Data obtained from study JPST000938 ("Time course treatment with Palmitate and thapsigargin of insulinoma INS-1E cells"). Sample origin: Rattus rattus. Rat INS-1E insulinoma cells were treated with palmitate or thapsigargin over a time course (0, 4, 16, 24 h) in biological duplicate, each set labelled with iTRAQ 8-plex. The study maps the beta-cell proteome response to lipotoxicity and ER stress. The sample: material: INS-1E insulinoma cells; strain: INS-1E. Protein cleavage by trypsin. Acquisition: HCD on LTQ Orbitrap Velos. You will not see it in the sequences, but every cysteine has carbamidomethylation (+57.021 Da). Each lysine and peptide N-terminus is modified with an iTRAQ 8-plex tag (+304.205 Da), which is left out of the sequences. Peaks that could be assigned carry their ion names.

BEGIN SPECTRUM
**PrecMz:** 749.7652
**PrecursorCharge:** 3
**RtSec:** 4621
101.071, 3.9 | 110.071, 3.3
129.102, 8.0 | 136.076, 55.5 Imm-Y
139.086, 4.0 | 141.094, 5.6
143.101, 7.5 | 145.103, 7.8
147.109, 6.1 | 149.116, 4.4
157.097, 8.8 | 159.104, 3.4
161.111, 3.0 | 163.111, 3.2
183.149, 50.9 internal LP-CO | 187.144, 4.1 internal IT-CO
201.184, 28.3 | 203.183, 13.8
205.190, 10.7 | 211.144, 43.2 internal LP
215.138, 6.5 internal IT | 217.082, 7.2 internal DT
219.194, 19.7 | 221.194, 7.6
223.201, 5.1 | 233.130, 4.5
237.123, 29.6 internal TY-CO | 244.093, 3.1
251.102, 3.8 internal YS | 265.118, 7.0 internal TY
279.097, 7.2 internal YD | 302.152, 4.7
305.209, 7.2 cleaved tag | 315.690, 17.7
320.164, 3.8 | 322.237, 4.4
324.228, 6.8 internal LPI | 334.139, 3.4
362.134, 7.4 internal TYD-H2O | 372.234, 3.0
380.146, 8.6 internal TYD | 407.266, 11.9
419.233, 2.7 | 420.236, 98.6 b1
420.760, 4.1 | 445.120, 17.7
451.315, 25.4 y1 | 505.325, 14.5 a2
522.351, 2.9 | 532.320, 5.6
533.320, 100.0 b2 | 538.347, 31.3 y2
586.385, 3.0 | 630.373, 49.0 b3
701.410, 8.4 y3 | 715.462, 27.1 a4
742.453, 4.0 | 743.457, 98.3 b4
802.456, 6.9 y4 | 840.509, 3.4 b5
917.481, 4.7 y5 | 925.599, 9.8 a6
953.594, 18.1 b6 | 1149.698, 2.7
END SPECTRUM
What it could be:
  DLPIPIITYDTYSK - probable, 90%
Mods: only the fixed ones; Elemental formula: C91[13C]14H167N21[15N]2O30; Monoisotopic mass: 2246.2660 Da; Mass error: +3.5 ppm; Matched intensity: 75%; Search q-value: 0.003; Protein match: Chimaerin (Chn2, A6K0U4); Protein positions: 358-371; Precursor neutral mass: 2246.274 Da; Order taken from the database: I7-Y9